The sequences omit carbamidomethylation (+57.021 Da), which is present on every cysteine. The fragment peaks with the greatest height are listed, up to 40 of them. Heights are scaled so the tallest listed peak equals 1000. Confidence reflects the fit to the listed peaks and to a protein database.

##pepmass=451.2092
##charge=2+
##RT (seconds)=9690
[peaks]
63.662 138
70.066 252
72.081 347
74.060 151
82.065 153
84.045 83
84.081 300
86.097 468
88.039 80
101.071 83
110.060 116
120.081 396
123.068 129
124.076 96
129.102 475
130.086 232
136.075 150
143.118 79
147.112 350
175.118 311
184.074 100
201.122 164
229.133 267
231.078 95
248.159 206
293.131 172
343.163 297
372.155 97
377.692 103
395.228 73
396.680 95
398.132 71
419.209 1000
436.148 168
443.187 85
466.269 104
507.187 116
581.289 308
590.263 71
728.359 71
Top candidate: [+42.0106]-MFDAFTK
Reliability: 99%
Chemical formula: C42H60N8O12S
Calculated mass: 900.4051 Da
Backbone bonds with an ion: 6 of 6
Measured neutral mass: 900.404 Da
Order taken from the database: none
Identified fragments: {"Imm-T": 74.060, "Imm-K-NH3": 84.081, "Imm-D": 88.039, "Imm-F": 120.081, "y1-H2O": 129.102, "y1-NH3": 130.086, "y1": 147.112, "y2": 248.159, "a2": 293.131, "y3": 395.228, "b3": 436.148, "y4": 466.269, "b4": 507.187, "y5": 581.289, "y6": 728.359}

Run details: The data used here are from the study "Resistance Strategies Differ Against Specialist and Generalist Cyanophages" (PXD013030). Recorded for this sample: organism: Synechococcus; treatment: cyanophage infection. Proteins were subjected to digestion with trypsin. Acquired on Q Exactive with HCD.